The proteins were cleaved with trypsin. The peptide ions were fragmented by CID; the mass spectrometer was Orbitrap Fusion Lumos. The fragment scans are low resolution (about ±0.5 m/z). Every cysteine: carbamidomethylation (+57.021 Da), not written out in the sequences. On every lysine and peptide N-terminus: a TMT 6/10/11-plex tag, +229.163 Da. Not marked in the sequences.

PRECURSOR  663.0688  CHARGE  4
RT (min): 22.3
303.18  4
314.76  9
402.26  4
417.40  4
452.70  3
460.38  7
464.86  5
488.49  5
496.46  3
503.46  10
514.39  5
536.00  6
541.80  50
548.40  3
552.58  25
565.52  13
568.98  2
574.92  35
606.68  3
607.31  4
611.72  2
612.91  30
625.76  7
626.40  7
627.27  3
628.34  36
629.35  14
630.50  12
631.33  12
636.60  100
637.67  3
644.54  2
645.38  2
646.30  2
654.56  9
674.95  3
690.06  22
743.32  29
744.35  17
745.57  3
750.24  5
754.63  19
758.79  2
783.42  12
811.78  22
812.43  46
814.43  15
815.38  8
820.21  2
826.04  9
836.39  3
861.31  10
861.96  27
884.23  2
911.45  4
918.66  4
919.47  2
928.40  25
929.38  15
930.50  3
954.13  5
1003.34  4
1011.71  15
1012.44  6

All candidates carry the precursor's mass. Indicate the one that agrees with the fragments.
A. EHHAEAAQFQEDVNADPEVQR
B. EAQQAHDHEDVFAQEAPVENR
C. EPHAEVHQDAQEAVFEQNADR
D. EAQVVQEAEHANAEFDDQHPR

EHHAEAAQFQEDVNADPEVQR (A). A count of matched b and y ions gives 32 for A, 8 for B, 4 for C and 3 for D.

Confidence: confident
Fragment assignments: y2 (303.18); y3 (402.26); y5 (628.34); y5^2 (314.76); y6 (743.32); y7 (814.43); y8 (928.40); b8^2 (552.58); b10^2 (690.06); b11^2 (754.63); b11^3 (503.46); b12^2 (811.78); b12^3 (541.80); b13^2 (861.31); b13^3 (574.92); b14^3 (612.91); b15^2 (954.13); b16^2 (1011.71); b20^3 (826.04); y8-NH3 (911.45); y11^2 or b15^3 (636.60); y5+i (629.35); y6+i (744.35); y8+i (929.38)